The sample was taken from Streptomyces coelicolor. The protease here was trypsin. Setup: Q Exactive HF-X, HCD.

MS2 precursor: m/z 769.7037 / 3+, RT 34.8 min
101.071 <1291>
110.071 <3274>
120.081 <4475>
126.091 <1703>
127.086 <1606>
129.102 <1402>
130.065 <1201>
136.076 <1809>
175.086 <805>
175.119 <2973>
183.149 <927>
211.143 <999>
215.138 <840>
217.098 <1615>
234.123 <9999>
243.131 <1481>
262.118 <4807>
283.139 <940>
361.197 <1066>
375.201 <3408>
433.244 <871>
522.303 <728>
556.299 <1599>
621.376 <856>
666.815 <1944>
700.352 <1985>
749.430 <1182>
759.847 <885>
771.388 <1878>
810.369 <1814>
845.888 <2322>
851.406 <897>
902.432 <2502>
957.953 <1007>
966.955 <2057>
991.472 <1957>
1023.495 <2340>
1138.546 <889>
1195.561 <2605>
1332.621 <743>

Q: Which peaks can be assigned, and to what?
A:
mz,ion
175.119,y1
556.299,y4
700.352,y6
771.388,y7
991.472,y9
1138.546,y10
1195.561,y11
1332.621,y12
666.815,y12^2+
759.847,y14^2+
810.369,y15^2+
845.888,y16^2+
902.432,y17^2+
966.955,y18^2+
1023.495,y19^2+
262.118,b2
375.201,b3
957.953,y18-18^2+
234.123,a2
215.138,int(LE-28)
243.131,int(LE)
110.071,immonium H
120.081,immonium F
136.076,immonium Y

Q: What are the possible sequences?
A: NFLELATGEHGFGYAGSPFHR - 99%